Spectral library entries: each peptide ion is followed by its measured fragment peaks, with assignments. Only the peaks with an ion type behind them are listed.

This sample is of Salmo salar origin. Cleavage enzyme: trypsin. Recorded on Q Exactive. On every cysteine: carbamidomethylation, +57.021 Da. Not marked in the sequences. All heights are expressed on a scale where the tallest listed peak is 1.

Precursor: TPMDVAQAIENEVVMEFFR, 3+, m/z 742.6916
-----
175.119:0.40 (y1)
322.186:0.08 (y2)
343.158:0.10 (int. NEV)
344.128:0.15 (int. PMD)
469.255:0.19 (y3)
544.246:0.14 (b5)
598.290:0.11 (y4)
615.274:0.11 (b6)
650.296:0.19 (y10^2)
729.337:0.97 (y5)
814.376:0.43 (b8)
828.406:1.00 (y6)
927.467:0.72 (b9)
1056.515:0.18 (b10)
1170.544:0.12 (b11)
1299.616:0.13 (y10)
-----
Reliability: 99%

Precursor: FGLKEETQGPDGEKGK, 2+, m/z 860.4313
-----
204.133:0.41 (y2)
332.226:0.17 (y3)
398.163:0.12 (int. QGPD)
518.290:0.51 (y5)
557.304:0.16 (b5-H2O)
575.318:0.16 (b5)
584.268:0.13 (int. PDGEKG)
730.377:0.22 (y7)
787.392:1.00 (y8)
851.425:0.53 (p-H2O^2)
933.455:0.18 (b8)
1016.488:0.15 (y10)
1145.540:0.54 (y11)
1256.560:0.17 (y12-H2O)
1274.574:0.65 (y12)
-----
Reliability: 99%